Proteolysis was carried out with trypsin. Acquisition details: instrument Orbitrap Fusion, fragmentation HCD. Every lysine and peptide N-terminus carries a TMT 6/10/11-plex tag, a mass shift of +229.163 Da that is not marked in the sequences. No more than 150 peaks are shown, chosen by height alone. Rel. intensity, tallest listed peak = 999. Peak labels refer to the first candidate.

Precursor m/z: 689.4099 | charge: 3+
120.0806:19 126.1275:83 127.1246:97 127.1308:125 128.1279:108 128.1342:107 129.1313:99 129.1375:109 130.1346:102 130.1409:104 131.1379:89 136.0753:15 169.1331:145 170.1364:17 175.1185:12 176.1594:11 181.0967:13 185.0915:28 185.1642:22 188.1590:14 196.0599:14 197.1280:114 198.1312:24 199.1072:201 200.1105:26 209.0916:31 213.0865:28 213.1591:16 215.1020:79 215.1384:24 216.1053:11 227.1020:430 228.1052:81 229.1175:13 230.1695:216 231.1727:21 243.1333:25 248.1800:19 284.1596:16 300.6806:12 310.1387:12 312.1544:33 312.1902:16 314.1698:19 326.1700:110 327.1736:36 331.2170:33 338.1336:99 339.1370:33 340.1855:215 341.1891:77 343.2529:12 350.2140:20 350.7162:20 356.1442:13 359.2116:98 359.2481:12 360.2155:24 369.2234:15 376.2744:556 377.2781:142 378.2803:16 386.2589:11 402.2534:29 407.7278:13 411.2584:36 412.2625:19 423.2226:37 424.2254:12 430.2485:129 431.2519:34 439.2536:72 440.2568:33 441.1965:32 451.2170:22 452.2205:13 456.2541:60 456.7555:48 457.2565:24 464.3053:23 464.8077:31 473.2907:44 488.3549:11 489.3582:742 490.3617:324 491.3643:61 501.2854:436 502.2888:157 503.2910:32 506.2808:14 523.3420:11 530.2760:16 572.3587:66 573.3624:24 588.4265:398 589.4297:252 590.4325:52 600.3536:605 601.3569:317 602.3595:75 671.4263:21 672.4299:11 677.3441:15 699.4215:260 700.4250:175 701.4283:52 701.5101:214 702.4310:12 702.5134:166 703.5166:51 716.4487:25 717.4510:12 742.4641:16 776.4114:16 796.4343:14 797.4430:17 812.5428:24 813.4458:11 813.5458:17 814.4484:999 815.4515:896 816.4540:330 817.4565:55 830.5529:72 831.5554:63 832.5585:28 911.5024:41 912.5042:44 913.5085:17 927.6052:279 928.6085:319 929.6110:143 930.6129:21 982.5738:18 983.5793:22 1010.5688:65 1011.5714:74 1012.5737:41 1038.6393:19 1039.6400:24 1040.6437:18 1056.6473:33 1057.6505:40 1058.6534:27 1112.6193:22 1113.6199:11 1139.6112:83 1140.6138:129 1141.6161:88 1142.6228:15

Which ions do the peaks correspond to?
376.2744  y1+ +K
489.3582  y2+ +I
588.4265  y3+ +V
701.5101  y4+ +L
830.5529  y5+ +E
927.6052  y6+ +P
464.3053  y6++
1056.6473  y7+ +E
359.2116  b1+ +E
430.2485  b2+ +A
501.2854  b3+ +A
600.3536  b4+ +V
699.4215  b5+ +V
814.4484  b6+ +D
911.5024  b7+ +P
1010.5688  b8+ +V
1139.6112  b9+ +E
359.2481  y1-NH3+
812.5428  y5-H2O+
1038.6393  y7-H2O+
796.4343  b6-H2O+
331.2170  a1+
402.2534  a2+
473.2907  a3+
572.3587  a4+
671.4263  a5+
982.5738  a8+
169.1331  internal-PV-CO
185.0915  internal-DP-CO
185.1642  internal-LV-CO
197.1280  internal-PV
199.1072  internal-EP-CO
209.0916  internal-EP-H2O
213.0865  internal-DP
213.1591  internal-LV
215.1020  internal-VD
215.1384  internal-EL-CO
227.1020  internal-EP
229.1175  internal-VE
243.1333  internal-EL
312.1544  internal-VDP
314.1698  internal-VVD
326.1700  internal-PVE
338.1336  internal-EPE-H2O
340.1855  internal-PEL
356.1442  internal-EPE
423.2226  internal-PVEP
439.2536  internal-PELV
441.1965  internal-DPVE
230.1695  tag ion
126.1275  tag reporter
127.1246  tag reporter
127.1308  tag reporter
128.1279  tag reporter
128.1342  tag reporter
129.1313  tag reporter
129.1375  tag reporter
130.1346  tag reporter
130.1409  tag reporter
131.1379  tag reporter
170.1364  internal-PV-CO isotope
198.1312  internal-PV isotope
200.1105  internal-EP-CO isotope
216.1053  internal-VD isotope
228.1052  internal-EP isotope
231.1727  tag ion isotope
327.1736  internal-PVE isotope
339.1370  internal-EPE-H2O isotope
341.1891  internal-PEL isotope
360.2155  b1+ isotope
377.2781  y1+ isotope
378.2803  y1+ 2nd isotope
424.2254  internal-PVEP isotope
431.2519  b2+ isotope
440.2568  internal-PELV isotope
490.3617  y2+ isotope
491.3643  y2+ 2nd isotope
502.2888  b3+ isotope
503.2910  b3+ 2nd isotope
573.3624  a4+ isotope
589.4297  y3+ isotope
590.4325  y3+ 2nd isotope
601.3569  b4+ isotope
602.3595  b4+ 2nd isotope
672.4299  a5+ isotope
700.4250  b5+ isotope
701.4283  b5+ 2nd isotope
702.4310  b5+ 3rd isotope
702.5134  y4+ isotope
703.5166  y4+ 2nd isotope
813.5458  y5-H2O+ isotope
815.4515  b6+ isotope
816.4540  b6+ 2nd isotope
817.4565  b6+ 3rd isotope
831.5554  y5+ isotope
832.5585  y5+ 2nd isotope
912.5042  b7+ isotope
913.5085  b7+ 2nd isotope
928.6085  y6+ isotope
929.6110  y6+ 2nd isotope
930.6129  y6+ 3rd isotope
983.5793  a8+ isotope
1011.5714  b8+ isotope
1012.5737  b8+ 2nd isotope
1039.6400  y7-H2O+ isotope
1040.6437  y7-H2O+ 2nd isotope
1057.6505  y7+ isotope
1058.6534  y7+ 2nd isotope

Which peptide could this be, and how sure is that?
EAAVVDPVEPELVIK, confident